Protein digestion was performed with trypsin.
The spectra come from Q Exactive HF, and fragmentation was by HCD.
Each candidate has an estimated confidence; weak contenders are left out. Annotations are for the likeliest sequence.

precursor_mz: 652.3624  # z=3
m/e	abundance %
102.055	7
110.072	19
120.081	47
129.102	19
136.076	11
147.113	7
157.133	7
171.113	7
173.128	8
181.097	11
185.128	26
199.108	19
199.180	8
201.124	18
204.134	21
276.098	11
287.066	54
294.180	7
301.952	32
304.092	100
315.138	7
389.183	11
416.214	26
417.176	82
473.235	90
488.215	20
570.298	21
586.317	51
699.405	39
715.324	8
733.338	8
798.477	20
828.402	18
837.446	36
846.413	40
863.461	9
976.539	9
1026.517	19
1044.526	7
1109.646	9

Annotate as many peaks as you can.
147.113 y1, 204.134 y2, 416.214 y4, 473.235 y5, 586.317 y6, 699.405 y7, 798.477 y8, 1109.646 y11, 733.338 b6, 846.413 b7, 1044.526 b9, 129.102 y1-H2O, 715.324 b6-H2O, 828.402 b7-H2O, 1026.517 b9-H2O, 570.298 b10-H2O 2+, 171.113 internal LG, 173.128 internal LS-CO, 181.097 internal PT-H2O, 199.108 internal PT, 201.124 internal LS, 110.072 H immonium, 120.081 F immonium

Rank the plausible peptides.
- HFM[+15.9949]LSTLPTLVILGPDGK | 0.99